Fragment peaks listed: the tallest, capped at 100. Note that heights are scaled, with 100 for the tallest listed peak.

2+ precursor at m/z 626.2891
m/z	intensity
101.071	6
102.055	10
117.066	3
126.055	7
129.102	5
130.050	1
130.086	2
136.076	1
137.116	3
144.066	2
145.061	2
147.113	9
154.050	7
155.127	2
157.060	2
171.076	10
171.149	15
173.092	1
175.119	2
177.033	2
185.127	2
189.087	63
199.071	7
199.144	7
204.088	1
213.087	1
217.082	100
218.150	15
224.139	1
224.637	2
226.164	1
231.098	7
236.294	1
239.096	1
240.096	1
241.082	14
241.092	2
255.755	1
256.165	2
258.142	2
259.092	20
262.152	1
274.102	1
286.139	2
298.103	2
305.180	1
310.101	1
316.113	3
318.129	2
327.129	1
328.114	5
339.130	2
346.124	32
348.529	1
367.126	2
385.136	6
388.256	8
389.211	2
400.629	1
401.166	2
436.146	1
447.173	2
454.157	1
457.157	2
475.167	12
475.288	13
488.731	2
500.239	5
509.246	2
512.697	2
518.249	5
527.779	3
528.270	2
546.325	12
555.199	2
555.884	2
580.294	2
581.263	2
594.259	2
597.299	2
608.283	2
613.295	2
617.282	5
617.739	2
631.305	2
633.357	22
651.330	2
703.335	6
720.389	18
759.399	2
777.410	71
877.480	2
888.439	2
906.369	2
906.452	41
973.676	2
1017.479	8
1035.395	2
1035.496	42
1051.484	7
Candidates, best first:
1) SEEEGSSASGLAK - 0.99
Monoisotopic mass: 1250.5626 Da
Intensity explained: 78%
Backbone bonds with an ion: 10 of 12
Organism: Homo sapiens
Precursor neutral mass: 1250.564 Da
Fragment assignments: {"147.113": "y1", "218.150": "y2", "388.256": "y4", "475.288": "y5", "546.325": "y6", "633.357": "y7", "720.389": "y8", "777.410": "y9", "389.211": "y9^2+", "906.452": "y10", "1035.496": "y11", "518.249": "y11^2+", "217.082": "b2", "346.124": "b3", "475.167": "b4", "129.102": "y1-18", "130.086": "y1-17", "759.399": "y9-18", "888.439": "y10-18", "1017.479": "y11-18", "509.246": "y11-18^2+", "199.071": "b2-18", "328.114": "b3-18", "457.157": "b4-18", "189.087": "a2", "318.129": "a3", "447.173": "a4", "617.282": "precursor-18^2+", "117.066": "internal GS-28", "145.061": "internal GS", "185.127": "internal LA", "231.098": "internal EE-28", "241.082": "internal EE-18", "258.142": "internal SGL", "259.092": "internal EE", "274.102": "internal EGS", "298.103": "internal EEG-18", "316.113": "internal EEG", "102.055": "immonium E"}

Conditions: Organism(s): Homo sapiens. The sample: material: cells; strain: 143B.TK- and its rho0 derivative (mixed); method: SILAC labelling, Q Exactive; silac mix: rho0 cells versus parental 143B.TK- cells. Fragmentation type: HCD.